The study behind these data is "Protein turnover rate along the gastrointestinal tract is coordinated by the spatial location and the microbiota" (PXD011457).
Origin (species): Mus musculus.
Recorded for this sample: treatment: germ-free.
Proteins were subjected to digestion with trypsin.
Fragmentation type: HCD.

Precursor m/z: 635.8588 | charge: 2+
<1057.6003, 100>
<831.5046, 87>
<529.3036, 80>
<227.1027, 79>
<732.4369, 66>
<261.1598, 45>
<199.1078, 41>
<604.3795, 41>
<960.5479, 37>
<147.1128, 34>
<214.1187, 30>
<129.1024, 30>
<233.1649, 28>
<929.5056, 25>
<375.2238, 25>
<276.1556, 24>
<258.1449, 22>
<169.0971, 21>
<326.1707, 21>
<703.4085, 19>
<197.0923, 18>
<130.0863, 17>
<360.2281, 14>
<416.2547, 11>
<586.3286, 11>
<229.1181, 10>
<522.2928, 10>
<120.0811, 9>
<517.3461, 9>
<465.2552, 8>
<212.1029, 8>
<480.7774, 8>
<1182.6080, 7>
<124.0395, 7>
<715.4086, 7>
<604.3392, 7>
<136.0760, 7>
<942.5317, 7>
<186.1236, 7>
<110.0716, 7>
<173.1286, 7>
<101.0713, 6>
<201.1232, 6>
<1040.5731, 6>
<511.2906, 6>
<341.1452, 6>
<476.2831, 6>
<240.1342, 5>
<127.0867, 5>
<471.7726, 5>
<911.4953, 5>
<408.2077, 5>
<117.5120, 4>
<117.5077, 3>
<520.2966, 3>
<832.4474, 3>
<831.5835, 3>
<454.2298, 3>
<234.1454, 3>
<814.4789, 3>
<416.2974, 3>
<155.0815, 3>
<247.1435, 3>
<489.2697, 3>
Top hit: VNPEVQSTLRK 99%
Theoretical neutral mass: 1269.7041 Da
Precursor error: -0.8 ppm
Matched intensity: 70%
Organism: Mus musculus
Precursor neutral mass: 1269.703 Da
Identified fragments: y1 at 147.11, y3 at 416.30, y4 at 517.35, y5 at 604.38, y6 at 732.44, y7 at 831.50, y7²⁺ at 416.25, y8 at 960.55, y8²⁺ at 480.78, y9 at 1057.60, y9²⁺ at 529.30, y10²⁺ at 586.33, b2 at 214.12, y1-H2O at 129.10, y1-NH3 at 130.09, y6-NH3 at 715.41, y7-NH3 at 814.48, y8-H2O at 942.53, y8-H2O²⁺ at 471.77, y9-NH3 at 1040.57, y9-H2O²⁺ at 520.30, b2-NH3 at 197.09, a2 at 186.12, PE-CO internal at 199.11, EV-CO internal at 201.12, NP internal at 212.10, PE internal at 227.10, EV internal at 229.12, PEV internal at 326.17, NPE internal at 341.15, PEVQ internal at 454.23, Imm-Q at 101.07